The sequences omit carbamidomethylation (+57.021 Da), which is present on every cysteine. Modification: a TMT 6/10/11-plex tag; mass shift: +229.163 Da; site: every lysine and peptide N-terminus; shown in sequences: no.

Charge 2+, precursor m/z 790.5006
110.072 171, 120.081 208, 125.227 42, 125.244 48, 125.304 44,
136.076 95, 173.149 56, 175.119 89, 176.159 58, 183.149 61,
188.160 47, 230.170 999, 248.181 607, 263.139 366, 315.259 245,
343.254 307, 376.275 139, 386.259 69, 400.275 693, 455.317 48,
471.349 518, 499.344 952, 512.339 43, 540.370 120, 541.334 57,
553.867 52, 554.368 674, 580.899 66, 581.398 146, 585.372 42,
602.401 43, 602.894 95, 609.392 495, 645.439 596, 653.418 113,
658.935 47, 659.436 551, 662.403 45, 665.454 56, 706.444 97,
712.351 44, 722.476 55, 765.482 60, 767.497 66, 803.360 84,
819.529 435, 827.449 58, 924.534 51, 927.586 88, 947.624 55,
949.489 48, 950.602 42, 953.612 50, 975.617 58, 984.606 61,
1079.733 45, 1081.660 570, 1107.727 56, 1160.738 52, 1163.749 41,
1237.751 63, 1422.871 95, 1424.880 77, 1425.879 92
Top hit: IGVPGPKPIPF, 99%
PTMs: only the fixed ones | Backbone bonds with an ion: 8 of 10 | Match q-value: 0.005 | From protein: Cytochrome P450 3A (FOXK1, A0A8C5CUA5) | Protein's organism: Gadus morhua | Measured neutral mass: 1578.987 Da | Cleavage: one end was not made by the enzyme | Stretches of unproven order: P6-K7, P10-F11
Matched peaks:
- tag ion, 230.17
- b(3), 499.34
- b(2), 400.28
- b(7)²⁺, 554.37
- y(8), 1081.66
- b(9)²⁺, 659.44
- a(3), 471.35
- int. PGPK, 609.39
- int. PGPKPI, 819.53
- y(2), 263.14
- b(1), 343.25
- a(1), 315.26
- imm(F), 120.08
- b(5), 653.42
- int. PGPKP, 706.44
- b(8)²⁺, 602.89
- y(6), 927.59
- y(10), 1237.75
- y(7), 984.61
- y(8)²⁺, 541.33
- int. PKPI, 665.45
- b(7), 1107.73
- int. PK, 455.32
- a(7), 1079.73
- int. GPK, 512.34

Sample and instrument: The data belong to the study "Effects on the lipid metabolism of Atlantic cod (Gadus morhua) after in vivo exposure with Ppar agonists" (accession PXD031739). The sample under study is from Gadus morhua. Experimental condition: material: liver. Peptides were generated by digestion with trypsin. The instrument in this experiment was Q Exactive; ions were fragmented by HCD.